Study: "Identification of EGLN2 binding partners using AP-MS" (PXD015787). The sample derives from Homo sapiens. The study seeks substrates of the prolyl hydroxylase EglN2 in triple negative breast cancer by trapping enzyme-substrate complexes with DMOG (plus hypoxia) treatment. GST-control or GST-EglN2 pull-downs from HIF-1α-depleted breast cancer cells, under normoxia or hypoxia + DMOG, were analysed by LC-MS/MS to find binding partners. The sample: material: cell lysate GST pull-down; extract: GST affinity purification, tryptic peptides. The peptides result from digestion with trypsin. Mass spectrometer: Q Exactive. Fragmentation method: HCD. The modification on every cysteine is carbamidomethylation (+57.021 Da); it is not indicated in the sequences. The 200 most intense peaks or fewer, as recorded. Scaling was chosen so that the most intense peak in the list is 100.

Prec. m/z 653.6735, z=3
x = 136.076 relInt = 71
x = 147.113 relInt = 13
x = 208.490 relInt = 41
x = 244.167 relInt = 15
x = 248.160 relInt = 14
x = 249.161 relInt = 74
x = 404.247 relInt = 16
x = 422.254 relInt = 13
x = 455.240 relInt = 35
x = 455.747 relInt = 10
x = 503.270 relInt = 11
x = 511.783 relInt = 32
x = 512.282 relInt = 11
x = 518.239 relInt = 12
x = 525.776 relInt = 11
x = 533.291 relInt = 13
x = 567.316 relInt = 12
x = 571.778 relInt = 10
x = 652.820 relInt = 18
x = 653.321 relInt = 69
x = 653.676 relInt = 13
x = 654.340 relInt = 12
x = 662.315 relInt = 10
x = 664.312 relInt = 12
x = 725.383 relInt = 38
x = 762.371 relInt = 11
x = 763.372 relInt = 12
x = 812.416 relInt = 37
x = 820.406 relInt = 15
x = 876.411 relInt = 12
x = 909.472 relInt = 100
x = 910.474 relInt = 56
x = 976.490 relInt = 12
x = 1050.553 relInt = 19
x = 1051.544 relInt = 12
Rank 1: KGVHQKEGWPSSAYGVTK, probability 90%
Elemental formula: C88H135N25O26; Theoretical neutral mass: 1958.0010 Da; Precursor mass error: -1.2 ppm; Cleavages seen: 8 of 17; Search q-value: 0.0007; Source protein: Carbonyl reductase [NADPH] 1 (CBR1, P16152); Protein's organism: Homo sapiens; Observed mass: 1957.999 Da; Residues the ladder does not order: K1-H4, Q5-W9, S12-A13, G15-V16
Annotated peaks: imm Y 136.076, y1 147.113, y2 248.160, y4 404.247, b4 422.254, y9++ 455.240, b9++ 525.776, b5-NH3 533.291, y5 567.316, precursor+++ 653.676, y7 725.383, y8 812.416, y9 909.472, y9 isotope 910.474, b9 1050.553